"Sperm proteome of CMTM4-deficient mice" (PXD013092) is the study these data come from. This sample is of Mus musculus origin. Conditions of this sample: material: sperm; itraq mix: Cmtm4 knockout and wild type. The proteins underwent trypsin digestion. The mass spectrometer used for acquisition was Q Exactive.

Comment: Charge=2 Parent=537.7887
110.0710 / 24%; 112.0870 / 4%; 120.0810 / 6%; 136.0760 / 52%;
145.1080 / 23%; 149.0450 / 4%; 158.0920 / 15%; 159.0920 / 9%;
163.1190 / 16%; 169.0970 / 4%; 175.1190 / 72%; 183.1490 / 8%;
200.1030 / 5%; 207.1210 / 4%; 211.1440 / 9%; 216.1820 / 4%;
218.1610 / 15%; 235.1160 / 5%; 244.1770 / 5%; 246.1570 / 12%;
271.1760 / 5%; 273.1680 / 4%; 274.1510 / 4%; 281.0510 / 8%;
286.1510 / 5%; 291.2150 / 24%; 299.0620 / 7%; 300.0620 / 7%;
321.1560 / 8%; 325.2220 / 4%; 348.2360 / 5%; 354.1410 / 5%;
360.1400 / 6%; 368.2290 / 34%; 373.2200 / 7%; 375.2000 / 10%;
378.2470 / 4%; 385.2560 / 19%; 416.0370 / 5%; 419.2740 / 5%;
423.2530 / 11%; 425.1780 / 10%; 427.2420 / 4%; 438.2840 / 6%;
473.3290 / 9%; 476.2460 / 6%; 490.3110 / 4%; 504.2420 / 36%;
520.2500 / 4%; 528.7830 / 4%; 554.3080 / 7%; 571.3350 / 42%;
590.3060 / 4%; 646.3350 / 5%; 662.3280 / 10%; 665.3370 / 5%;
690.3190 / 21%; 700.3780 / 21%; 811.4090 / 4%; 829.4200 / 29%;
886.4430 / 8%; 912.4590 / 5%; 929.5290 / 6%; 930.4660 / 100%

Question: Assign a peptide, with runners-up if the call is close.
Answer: (itraq4)-TEEWPLR
Confidence: 99%
Next best: -

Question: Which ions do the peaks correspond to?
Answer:
- immonium R-NH3, 112.0870
- intact tag, 145.1080
- y1-NH3, 158.0920
- immonium W, 159.0920
- y1, 175.1190
- internal PL-CO, 183.1490
- internal PL, 211.1440
- a1, 218.1610
- b1, 246.1570
- y2-NH3, 271.1760
- y3-NH3, 368.2290
- b2, 375.2000
- y3, 385.2560
- a3, 476.2460
- b3, 504.2420
- prec-H2O²⁺, 528.7830
- y4-NH3, 554.3080
- y4, 571.3350
- a4, 662.3280
- b4, 690.3190
- y5, 700.3780
- y6-H2O, 811.4090
- y6, 829.4200

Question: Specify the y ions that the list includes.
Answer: y1, y3, y4, y5 and y6.

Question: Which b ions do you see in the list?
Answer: b1, b2, b3 and b4.

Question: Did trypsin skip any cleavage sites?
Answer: No, none.

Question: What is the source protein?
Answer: Lipase member H (Lipi, F6YQT7), residues 331 to 337.